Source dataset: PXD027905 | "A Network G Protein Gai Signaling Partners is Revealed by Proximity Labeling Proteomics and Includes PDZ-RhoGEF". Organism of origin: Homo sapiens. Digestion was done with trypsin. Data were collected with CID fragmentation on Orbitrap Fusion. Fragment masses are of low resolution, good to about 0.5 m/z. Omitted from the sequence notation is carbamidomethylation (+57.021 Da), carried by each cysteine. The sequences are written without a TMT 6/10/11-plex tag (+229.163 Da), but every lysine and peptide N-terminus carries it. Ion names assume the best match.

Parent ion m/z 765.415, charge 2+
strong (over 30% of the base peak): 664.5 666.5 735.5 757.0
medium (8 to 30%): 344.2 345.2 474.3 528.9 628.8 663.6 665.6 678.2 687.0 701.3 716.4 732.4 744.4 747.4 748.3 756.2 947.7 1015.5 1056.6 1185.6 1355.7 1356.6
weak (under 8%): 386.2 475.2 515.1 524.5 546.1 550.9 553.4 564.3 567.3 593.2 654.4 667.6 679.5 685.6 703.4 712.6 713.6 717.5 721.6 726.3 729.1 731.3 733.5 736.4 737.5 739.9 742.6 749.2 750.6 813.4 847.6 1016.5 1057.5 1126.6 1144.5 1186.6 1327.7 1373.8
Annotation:
- 345.2: y3
- 474.3: y4
- 716.4: y6
- 1015.5: y9
- 1144.5: y10
- 386.2: b1
- 1056.6: b7
- 528.9: b7++
- 1185.6: b8
- 628.8: b9++
- 1355.7: b10
- 813.4: y7-NH3
- 1126.6: y10-H2O
- 756.2: prec-H2O++
- 475.2: y4 iso1
- 717.5: y6 iso1
- 1016.5: y9 iso1
- 1057.5: b7 iso1
- 1186.6: b8 iso1
- 1356.6: b10 iso1
Interpretation: REQGNIEEAVR
Match probability: 99%
Theoretical neutral mass: 1528.8161 Da
Bond coverage: 7 of 10
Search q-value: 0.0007
Measured neutral mass: 1528.815 Da
Order not fixed by the main ion series: Q3-N5, I6-E7